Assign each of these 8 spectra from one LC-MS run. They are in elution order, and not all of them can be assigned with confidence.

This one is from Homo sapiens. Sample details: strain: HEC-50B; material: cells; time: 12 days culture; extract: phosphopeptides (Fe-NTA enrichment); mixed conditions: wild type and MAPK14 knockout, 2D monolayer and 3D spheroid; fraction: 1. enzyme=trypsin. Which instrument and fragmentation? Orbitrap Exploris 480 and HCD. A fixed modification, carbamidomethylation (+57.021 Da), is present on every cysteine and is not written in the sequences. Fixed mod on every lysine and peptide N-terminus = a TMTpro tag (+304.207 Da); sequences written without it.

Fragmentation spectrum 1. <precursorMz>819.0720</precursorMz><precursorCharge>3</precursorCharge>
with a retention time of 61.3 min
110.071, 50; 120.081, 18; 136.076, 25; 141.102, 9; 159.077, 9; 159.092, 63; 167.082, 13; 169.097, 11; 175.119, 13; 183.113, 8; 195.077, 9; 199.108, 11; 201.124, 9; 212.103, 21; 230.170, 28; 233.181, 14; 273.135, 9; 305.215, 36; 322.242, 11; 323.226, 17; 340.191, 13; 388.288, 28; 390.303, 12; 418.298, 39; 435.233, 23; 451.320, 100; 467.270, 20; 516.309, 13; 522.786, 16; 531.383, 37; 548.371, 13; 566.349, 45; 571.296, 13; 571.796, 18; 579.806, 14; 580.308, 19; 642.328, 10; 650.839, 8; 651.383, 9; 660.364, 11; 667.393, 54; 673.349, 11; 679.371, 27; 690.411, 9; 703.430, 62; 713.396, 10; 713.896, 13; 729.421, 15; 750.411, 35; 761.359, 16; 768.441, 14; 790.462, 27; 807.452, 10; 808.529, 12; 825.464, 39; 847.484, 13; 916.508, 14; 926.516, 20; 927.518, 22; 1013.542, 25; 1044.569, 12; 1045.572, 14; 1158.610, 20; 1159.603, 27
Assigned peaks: 159.077 [internal TG], 159.092 [imm. W], 305.215 [tag ion], 390.303 [a1], 418.298 [b1], 451.320 [y1], 531.383 [b2], 566.349 [y2], 667.393 [y3], 703.430 [b4], 768.441 [y4], 790.462 [b5], 807.452 [y5-H2O], 825.464 [y5], 847.484 [b6], 916.508 [b7-H3PO4], 926.516 [y6], 927.518 [y6 iso1], 1013.542 [y7], 1044.569 [b8-H3PO4], 1045.572 [b8-H3PO4 iso1], 1158.610 [b9-H3PO4]
Interpretation: LLGDSGS(ph)QNWSTGTTDK
Posterior probability: 0.99
Formula: C89[13C]14H166N23[15N]4O39P; Theoretical neutral mass: 2454.1925 Da; Share of listed intensity explained: 50%; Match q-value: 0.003; Protein's organism: Homo sapiens

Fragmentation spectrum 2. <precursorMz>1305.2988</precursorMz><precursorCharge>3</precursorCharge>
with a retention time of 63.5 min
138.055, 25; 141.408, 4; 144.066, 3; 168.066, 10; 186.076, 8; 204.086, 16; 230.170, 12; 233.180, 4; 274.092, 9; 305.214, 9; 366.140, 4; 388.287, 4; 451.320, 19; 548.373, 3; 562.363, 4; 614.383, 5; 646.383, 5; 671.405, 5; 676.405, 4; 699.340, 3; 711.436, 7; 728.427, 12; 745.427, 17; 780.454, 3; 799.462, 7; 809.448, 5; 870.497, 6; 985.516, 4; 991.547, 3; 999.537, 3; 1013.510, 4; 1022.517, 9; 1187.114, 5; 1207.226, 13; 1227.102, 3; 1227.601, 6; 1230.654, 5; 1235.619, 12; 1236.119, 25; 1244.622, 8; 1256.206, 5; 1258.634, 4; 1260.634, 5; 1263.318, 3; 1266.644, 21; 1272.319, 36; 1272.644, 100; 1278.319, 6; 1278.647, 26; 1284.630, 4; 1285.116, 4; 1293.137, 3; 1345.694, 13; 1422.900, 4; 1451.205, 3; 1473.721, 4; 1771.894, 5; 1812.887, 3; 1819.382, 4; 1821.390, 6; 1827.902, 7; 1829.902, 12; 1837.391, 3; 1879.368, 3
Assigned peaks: 305.214 [tag ion], 451.320 [y1], 562.363 [b2], 614.383 [y2], 671.405 [y3], 676.405 [b3], 728.427 [y4], 745.427 [b4-H3PO4], 799.462 [y5], 870.497 [y6], 985.516 [a6], 999.537 [y7], 1013.510 [b6], 1022.517 [y17++], 1227.102 [b18++], 1227.601 [b18++ iso1], 1230.654 [b8-H3PO4], 1235.619 [b19-H3PO4++], 1236.119 [b19-H3PO4++ iso1], 1272.319 [precursor-H3PO4+++], 1272.644 [precursor-H3PO4+++ iso1], 1293.137 [y22++], 1345.694 [y11], 1771.894 [b13-H3PO4]
Interpretation: TRNS(ph)GIWESPELDRNLAEDASSTEAAGGYK as its M+1 isotope
Posterior probability: 0.95
Formula: C151[13C]14H261N42[15N]4O61P; Theoretical neutral mass: 3911.8824 Da; Share of listed intensity explained: 53%; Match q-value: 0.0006; Protein's organism: Homo sapiens

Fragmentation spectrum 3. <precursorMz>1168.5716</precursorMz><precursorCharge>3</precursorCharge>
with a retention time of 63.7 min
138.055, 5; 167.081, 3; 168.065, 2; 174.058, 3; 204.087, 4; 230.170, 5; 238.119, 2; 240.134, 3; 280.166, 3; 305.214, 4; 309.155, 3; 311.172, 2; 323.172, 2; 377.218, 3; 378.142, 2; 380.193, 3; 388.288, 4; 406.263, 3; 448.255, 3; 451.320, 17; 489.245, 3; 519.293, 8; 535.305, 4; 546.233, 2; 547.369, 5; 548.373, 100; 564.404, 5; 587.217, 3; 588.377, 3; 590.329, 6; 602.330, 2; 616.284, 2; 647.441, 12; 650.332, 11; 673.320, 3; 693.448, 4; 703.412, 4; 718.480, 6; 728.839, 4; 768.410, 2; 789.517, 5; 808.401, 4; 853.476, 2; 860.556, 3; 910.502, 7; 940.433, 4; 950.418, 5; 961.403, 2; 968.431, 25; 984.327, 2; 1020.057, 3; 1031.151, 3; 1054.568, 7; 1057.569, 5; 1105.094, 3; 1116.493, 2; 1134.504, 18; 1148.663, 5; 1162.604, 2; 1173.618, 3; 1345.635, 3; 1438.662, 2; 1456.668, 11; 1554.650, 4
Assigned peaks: 240.134 [internal PAA], 305.214 [tag ion], 311.172 [internal PAAA], 323.172 [internal PPQ], 406.263 [b1], 451.320 [y1], 535.305 [b2], 548.373 [y2], 647.441 [y3], 650.332 [b3], 718.480 [y4], 789.517 [y5], 860.556 [y6], 950.418 [b6-H3PO4], 1148.663 [y10]
Interpretation: TEN(deam)GT(ph)CPS(ph)PPQPLSPAAALGSGSAAAVPK as its M+1 isotope
Posterior probability: 0.75
Next best: TENGTCPS(ph)PPQPLS(ph)PAAALGSGSAAAVPK as its M+2 isotope (confidence 0.05)
Protein's organism: Homo sapiens

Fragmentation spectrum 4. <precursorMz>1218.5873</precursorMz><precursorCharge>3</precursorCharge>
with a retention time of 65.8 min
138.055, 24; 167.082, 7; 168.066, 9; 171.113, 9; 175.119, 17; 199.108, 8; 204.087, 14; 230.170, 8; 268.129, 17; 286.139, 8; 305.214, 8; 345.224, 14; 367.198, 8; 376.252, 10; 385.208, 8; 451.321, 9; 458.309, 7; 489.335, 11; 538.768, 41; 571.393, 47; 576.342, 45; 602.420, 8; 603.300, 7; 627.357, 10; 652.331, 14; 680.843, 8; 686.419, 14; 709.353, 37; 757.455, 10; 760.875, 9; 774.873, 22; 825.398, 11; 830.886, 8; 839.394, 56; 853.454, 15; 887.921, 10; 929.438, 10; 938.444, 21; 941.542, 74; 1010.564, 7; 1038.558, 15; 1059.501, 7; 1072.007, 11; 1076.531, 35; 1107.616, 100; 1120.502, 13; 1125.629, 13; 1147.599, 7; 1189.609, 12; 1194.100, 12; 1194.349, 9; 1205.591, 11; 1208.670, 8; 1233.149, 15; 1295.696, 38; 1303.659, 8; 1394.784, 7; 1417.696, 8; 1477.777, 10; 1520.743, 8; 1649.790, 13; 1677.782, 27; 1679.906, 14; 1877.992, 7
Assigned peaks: 171.113 [internal LG], 175.119 [y1], 199.108 [internal PT], 268.129 [internal TPS-H2O], 286.139 [internal TPS], 305.214 [tag ion], 345.224 [y3], 385.208 [internal PSTV], 458.309 [y4], 538.768 [b7++], 571.393 [y5], 576.342 [b2], 603.300 [y11++], 652.331 [b9++], 680.843 [b10++], 686.419 [y6], 709.353 [b11++], 757.455 [y7], 774.873 [b12++], 830.886 [b13-NH3++], 839.394 [b13++], 887.921 [b14++], 929.438 [b15-H2O++], 938.444 [b15++], 941.542 [y9], 1010.564 [y10-H3PO4], 1059.501 [b7-NH3], 1072.007 [b18-H2O++], 1076.531 [b7], 1107.616 [y11-H3PO4], 1189.609 [b8], 1205.591 [y11], 1208.670 [y12-H3PO4], 1295.696 [y13-H3PO4], 1303.659 [b9], 1417.696 [b11], 1649.790 [a13], 1677.782 [b13], 1679.906 [y17-H3PO4], 1877.992 [y19-H3PO4]
Interpretation: RDPSSNDINGGMEPTPSTVSTPS(ph)PSADLLGLR as its M+1 isotope
Posterior probability: 0.95
Formula: C143[13C]7H248N41[15N]2O58PS; Theoretical neutral mass: 3651.7412 Da; Share of listed intensity explained: 76%; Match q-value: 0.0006; Protein's organism: Homo sapiens

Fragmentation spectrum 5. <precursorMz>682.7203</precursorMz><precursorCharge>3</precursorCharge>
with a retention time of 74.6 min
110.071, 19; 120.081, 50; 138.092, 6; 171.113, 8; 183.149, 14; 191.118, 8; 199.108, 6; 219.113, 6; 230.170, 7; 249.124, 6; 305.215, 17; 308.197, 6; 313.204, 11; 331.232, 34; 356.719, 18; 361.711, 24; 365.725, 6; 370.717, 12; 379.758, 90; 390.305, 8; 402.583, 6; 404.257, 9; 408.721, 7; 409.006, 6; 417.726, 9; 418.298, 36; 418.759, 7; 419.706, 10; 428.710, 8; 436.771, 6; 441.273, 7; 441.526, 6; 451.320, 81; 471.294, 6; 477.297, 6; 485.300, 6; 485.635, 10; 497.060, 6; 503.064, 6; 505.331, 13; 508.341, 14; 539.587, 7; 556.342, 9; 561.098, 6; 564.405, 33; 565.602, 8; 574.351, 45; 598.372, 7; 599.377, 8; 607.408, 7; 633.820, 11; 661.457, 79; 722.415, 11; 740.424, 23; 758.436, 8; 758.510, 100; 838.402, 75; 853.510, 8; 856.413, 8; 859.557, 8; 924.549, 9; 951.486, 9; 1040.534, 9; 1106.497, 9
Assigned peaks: 120.081 [imm. F], 171.113 [internal TP-CO], 191.118 [internal AF-CO], 199.108 [internal TP], 219.113 [internal AF], 249.124 [internal FT], 305.215 [tag ion], 308.197 [internal PPI], 331.232 [y3++], 379.758 [y4++], 390.305 [a1], 418.298 [b1], 451.320 [y1], 505.331 [b2], 564.405 [y2], 574.351 [b3-H3PO4], 661.457 [y3], 758.436 [b5-H3PO4], 758.510 [y4], 838.402 [b5-H2O], 856.413 [b5], 859.557 [y5], 951.486 [b6-H2O], 1040.534 [b7]
Interpretation: LSS(ph)PSLAFTPPIK
Posterior probability: 0.99
Formula: C80[13C]14H155N16[15N]4O27P; Theoretical neutral mass: 2045.1459 Da; Share of listed intensity explained: 66%; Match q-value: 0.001; Protein's organism: Homo sapiens

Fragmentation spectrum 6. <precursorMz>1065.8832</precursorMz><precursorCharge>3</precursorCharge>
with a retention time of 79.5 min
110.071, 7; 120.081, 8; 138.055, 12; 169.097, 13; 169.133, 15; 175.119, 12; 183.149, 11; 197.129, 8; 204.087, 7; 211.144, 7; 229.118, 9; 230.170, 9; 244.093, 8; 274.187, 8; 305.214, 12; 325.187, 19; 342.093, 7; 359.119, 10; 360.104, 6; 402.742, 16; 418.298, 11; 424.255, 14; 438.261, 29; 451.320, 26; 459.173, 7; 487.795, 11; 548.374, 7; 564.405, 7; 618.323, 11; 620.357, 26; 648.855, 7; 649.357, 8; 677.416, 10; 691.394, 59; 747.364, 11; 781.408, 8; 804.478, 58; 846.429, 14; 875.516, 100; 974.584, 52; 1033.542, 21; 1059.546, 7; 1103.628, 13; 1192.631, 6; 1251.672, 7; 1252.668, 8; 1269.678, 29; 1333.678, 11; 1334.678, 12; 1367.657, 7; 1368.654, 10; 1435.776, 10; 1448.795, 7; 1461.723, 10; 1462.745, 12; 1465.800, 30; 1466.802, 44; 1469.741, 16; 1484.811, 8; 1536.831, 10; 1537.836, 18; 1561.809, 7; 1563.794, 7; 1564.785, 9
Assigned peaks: 169.097 [internal AP], 169.133 [internal PV-CO], 175.119 [y1], 183.149 [internal PL-CO], 197.129 [internal PV], 211.144 [internal PL], 229.118 [internal VE], 244.093 [internal DQ], 274.187 [y2], 305.214 [tag ion], 325.187 [internal PLN], 342.093 [internal EDD-H2O], 359.119 [internal DDQ], 360.104 [internal EDD], 418.298 [b1], 424.255 [internal VPLN], 459.173 [internal VEDD], 618.323 [y6-H3PO4], 620.357 [b3], 691.394 [b4], 747.364 [y7-H3PO4], 804.478 [b5], 846.429 [y8-H3PO4], 875.516 [b6], 974.584 [b7], 1059.546 [precursor-H2O+++], 1103.628 [b8], 1269.678 [y12-H3PO4], 1333.678 [b10], 1334.678 [b10 iso1], 1367.657 [y12], 1368.654 [y12 iso1], 1465.800 [y14-H3PO4], 1466.802 [y14-H3PO4 iso1], 1536.831 [y15-H3PO4], 1537.836 [y15-H3PO4 iso1]
Interpretation: LSDALAVEDDQVAPVPLNVVETS(ph)SSVR as its M+1 isotope
Posterior probability: 0.30
Next best: LSDALAVEDDQVAPVPLNVVETSSS(ph)VR as its M+1 isotope (confidence 0.25); LSDALAVEDDQVAPVPLNVVETSS(ph)SVR as its M+1 isotope (confidence 0.20); LSDALAVEDDQVAPVPLNVVET(ph)SSSVR as its M+1 isotope (confidence 0.20)
Protein's organism: Homo sapiens

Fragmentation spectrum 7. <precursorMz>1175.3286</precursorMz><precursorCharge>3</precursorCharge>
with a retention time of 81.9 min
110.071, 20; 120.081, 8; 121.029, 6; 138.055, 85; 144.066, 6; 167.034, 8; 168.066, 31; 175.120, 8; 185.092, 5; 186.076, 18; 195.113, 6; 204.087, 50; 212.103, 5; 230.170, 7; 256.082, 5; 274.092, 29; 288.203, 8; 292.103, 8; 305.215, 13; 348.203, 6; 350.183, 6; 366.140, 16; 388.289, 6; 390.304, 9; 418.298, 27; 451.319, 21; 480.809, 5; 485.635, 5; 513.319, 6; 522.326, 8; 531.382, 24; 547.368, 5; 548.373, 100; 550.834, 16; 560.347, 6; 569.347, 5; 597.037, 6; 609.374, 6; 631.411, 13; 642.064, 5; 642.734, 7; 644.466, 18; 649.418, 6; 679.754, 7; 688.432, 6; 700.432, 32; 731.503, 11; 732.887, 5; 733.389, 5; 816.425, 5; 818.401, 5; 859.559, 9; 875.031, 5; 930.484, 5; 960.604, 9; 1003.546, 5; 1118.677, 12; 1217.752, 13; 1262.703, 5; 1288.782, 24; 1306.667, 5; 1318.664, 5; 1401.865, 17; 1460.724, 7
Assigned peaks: 110.071 [imm. H], 305.215 [tag ion], 348.203 [internal PLH], 390.304 [a1], 418.298 [b1], 451.319 [y1], 531.382 [b2], 548.373 [y2], 631.411 [y3-H2O], 644.466 [b3], 649.418 [y3], 731.503 [b4], 816.425 [y4], 859.559 [b5], 875.031 [b14++], 960.604 [b6], 1118.677 [b8], 1217.752 [b9], 1288.782 [b10], 1401.865 [b11]
Interpretation: ILLSQTTGVAIPLHASSLDDVSLAS(ph)TPK as its M+1 isotope
Posterior probability: 0.40
Next best: ILLSQTTGVAIPLHASSLDDVSLAST(ph)PK as its M+1 isotope (confidence 0.30); ILLSQTTGVAIPLHASSLDDVS(ph)LASTPK as its M+1 isotope (confidence 0.05); ILLSQTTGVAIPLHAS(ph)SLDDVSLASTPK as its M+1 isotope (confidence 0.05)
Protein's organism: Homo sapiens

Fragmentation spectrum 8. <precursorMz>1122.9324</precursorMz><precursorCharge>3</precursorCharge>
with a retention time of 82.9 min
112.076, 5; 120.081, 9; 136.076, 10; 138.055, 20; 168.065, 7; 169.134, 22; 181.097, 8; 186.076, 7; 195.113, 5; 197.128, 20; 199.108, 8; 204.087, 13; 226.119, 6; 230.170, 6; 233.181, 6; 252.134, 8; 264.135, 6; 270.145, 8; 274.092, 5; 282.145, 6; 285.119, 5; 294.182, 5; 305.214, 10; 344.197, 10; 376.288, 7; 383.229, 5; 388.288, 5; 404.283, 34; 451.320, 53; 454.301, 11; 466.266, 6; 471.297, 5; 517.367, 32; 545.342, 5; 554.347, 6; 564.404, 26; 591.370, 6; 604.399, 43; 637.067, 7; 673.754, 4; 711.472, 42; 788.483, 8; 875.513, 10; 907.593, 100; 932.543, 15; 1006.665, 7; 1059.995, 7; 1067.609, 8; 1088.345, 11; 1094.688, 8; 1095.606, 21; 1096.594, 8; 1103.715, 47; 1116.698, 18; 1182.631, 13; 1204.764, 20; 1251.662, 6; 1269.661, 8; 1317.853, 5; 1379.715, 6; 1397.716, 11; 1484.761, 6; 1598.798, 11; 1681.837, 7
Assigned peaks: 120.081 [imm. F], 136.076 [imm. Y], 169.134 [internal PV-CO], 181.097 [internal PT-H2O], 197.128 [internal PV], 199.108 [internal PT], 252.134 [internal PTA-H2O], 270.145 [internal PTA], 294.182 [internal PVP], 305.214 [tag ion], 344.197 [internal PVF], 376.288 [a1], 383.229 [internal PTAL], 404.283 [b1], 451.320 [y1], 454.301 [y5++], 517.367 [b2], 564.404 [y2], 604.399 [b3], 711.472 [y3], 788.483 [b5], 875.513 [b6], 907.593 [y5], 932.543 [b7], 1006.665 [y6], 1067.609 [a8], 1095.606 [b8], 1103.715 [y7], 1182.631 [b9], 1204.764 [y8], 1251.662 [b10-H2O], 1269.661 [b10], 1317.853 [y9], 1379.715 [b11-H2O], 1397.716 [b11], 1484.761 [b12], 1598.798 [b13], 1681.837 [b14-H3PO4]
Interpretation: VISPSSGYSSQSNT(ph)PTALTPVPVFLK as its M+1 isotope
Posterior probability: 0.85
Next best: VISPSSGYSSQSNTPT(ph)ALTPVPVFLK as its M+1 isotope (confidence 0.10)
Formula: C137[13C]14H244N31[15N]4O48P; Theoretical neutral mass: 3364.7817 Da; Share of listed intensity explained: 78%; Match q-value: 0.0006; Protein's organism: Homo sapiens